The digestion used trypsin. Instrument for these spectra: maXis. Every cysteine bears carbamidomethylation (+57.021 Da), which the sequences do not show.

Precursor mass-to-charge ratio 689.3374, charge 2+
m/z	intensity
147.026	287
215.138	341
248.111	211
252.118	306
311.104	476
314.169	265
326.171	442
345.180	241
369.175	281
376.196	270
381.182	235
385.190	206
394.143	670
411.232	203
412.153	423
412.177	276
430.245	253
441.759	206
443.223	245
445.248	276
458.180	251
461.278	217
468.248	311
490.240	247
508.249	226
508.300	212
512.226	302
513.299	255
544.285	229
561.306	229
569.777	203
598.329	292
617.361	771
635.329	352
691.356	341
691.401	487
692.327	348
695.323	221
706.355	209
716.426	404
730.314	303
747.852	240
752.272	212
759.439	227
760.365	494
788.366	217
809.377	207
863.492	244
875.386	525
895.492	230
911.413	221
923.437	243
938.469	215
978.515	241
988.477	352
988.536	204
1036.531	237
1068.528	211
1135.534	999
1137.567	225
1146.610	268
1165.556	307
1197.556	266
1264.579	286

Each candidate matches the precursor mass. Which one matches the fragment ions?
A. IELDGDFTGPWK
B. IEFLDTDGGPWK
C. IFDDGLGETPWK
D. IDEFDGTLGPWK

Option B: IEFLDTDGGPWK. b and y ions that find a matching peak: 3 for A, 7 for B, 2 for C and 2 for D.

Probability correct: 0.99
Peak assignments: 430.245 = y3 | 544.285 = y5 | 760.365 = y7 | 875.386 = y8 | 988.477 = y9 | 1135.534 = y10 | 1264.579 = y11 | 215.138 = a2